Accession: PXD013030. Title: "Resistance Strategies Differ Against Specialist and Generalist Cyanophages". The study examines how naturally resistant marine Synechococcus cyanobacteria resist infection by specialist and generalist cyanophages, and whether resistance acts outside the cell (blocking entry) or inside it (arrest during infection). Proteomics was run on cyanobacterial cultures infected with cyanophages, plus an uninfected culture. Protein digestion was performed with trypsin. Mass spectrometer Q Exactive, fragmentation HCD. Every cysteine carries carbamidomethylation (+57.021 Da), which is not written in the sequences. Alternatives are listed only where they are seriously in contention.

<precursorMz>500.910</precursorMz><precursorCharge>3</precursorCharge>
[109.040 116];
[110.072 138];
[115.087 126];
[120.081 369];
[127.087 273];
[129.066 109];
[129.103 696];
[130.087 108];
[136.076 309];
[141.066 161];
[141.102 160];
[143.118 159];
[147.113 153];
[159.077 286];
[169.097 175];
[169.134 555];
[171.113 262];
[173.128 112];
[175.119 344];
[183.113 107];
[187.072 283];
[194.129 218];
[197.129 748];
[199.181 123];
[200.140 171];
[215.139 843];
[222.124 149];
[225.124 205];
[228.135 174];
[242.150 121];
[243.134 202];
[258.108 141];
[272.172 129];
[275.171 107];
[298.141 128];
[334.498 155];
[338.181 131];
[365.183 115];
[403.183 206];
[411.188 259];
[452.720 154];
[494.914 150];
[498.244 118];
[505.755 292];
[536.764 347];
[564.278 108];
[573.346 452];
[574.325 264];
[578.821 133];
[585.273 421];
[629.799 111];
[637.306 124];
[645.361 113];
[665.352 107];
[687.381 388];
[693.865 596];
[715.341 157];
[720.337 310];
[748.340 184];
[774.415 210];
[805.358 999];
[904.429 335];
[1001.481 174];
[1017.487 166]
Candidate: ELADAPVGYSGHER (firm)
Mods: none
Molecular formula: C64H97N19O23
Theoretical neutral mass: 1499.7005 Da
Cleavages seen: 9 of 13
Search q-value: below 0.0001
Precursor neutral mass: 1499.708 Da
Ions assigned: 110.072 -> imm H; 136.076 -> imm Y; 175.119 -> y1; 215.139 -> a2; 225.124 -> b2-H2O; 243.134 -> b2; 258.108 -> internal ADA; 403.183 -> y7(2+); 411.188 -> b4-H2O; 452.720 -> y8(2+); 498.244 -> y4; 536.764 -> y10(2+); 585.273 -> y5; 629.799 -> y12(2+); 748.340 -> y6; 805.358 -> y7; 904.429 -> y8; 1001.481 -> y9